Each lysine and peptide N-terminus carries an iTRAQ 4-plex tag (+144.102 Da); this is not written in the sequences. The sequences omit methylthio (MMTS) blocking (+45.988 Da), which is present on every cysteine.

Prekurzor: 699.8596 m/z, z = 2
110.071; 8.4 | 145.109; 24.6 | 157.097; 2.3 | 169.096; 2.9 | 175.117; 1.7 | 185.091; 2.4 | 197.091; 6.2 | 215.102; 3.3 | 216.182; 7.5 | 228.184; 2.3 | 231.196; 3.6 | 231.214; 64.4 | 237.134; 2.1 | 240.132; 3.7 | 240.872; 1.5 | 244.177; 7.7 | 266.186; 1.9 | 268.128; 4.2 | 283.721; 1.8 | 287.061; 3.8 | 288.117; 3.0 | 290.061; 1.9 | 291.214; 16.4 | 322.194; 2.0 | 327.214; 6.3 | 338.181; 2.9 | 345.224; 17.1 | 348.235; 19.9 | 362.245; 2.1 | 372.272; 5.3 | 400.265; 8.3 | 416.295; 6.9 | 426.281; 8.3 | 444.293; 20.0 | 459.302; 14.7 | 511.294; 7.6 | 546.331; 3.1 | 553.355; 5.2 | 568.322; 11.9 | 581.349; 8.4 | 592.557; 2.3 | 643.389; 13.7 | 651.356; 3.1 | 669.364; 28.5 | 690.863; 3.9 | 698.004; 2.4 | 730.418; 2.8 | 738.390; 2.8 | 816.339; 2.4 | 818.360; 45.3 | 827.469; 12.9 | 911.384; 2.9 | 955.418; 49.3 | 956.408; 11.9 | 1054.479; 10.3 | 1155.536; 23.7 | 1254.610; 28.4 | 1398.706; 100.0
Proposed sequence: VTVHCTGYGK
Match confidence: 0.99
Precursor error: +0.5 ppm | Explained intensity: 66% | Bond coverage: 9 of 9 | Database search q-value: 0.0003 | Neutral mass: 1397.705 Da
Ions assigned: 110.07 = imm. H, 145.11 = whole tag, 216.18 = a1, 237.13 = int VH, 244.18 = b1, 287.06 = int HC, 291.21 = y1, 327.21 = b2-H2O, 338.18 = int TVH, 345.22 = b2, 348.24 = y2, 416.30 = a3, 426.28 = b3-H2O, 444.29 = b3, 511.29 = y3, 553.36 = a4, 568.32 = y4, 581.35 = b4, 651.36 = y5-H2O, 669.36 = y5, 818.36 = y6, 955.42 = y7, 1054.48 = y8, 1155.54 = y9, 1398.71 = parent

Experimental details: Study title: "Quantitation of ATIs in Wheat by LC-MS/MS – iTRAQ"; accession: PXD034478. Species in the dataset: Triticum aestivum and Triticum turgidum subsp. durum. Recorded for this sample: material: wholemeal flour (grain); extract: total extractable protein (50% 1-propanol, Tris-HCl, DTT), tryptic peptides; itraq mix: control cultivar (114, 116) and ATI-silenced line (115, 117). Proteins were cut into peptides with trypsin. Data were collected on Q Exactive HF.